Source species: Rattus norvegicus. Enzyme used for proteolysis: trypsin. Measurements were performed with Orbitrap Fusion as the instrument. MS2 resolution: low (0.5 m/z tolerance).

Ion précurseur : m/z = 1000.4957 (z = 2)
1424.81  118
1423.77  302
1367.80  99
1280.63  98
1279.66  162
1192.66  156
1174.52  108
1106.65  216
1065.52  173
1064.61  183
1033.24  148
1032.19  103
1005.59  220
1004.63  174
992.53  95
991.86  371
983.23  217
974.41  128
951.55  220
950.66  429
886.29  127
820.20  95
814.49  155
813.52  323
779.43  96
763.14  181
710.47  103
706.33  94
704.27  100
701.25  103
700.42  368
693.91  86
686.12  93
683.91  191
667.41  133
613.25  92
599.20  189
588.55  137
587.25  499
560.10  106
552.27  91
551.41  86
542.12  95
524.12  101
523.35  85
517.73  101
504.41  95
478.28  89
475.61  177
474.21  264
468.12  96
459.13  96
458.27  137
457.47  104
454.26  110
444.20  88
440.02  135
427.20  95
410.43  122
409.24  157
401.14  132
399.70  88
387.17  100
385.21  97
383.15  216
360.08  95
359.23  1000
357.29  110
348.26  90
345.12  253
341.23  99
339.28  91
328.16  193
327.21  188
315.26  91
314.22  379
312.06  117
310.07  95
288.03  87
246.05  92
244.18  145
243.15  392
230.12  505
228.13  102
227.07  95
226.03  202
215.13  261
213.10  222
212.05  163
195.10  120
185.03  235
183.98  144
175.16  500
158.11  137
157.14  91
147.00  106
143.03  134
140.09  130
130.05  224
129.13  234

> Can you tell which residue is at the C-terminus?
Arginine, i.e. R.

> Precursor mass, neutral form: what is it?
Applying (m/z − 1.00728) × 2 yields 1998.977 Da.

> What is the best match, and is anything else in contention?
QTDMTGSSQNHLLLDALR (very high)

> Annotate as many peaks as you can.
175.16 [y1], 359.23 [y3], 474.21 [y4], 587.25 [y5], 700.42 [y6], 813.52 [y7], 950.66 [y8], 1064.61 [y9], 1192.66 [y10], 1279.66 [y11], 683.91 [y12^2+], 1423.77 [y13], 763.14 [y14^2+], 230.12 [b2], 345.12 [b3], 157.14 [y1-18], 158.11 [y1-17], 341.23 [y3-18], 212.05 [b2-18], 213.10 [b2-17], 327.21 [b3-18], 328.16 [b3-17], 560.10 [b5-17], 704.27 [b7-17], 991.86 [p-18^2+], 360.08 [y3 isotope], 701.25 [y6 isotope], 814.49 [y7 isotope], 951.55 [y8 isotope], 1280.63 [y11 isotope], 1424.81 [y13 isotope]

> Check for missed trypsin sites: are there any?
The peptide contains none.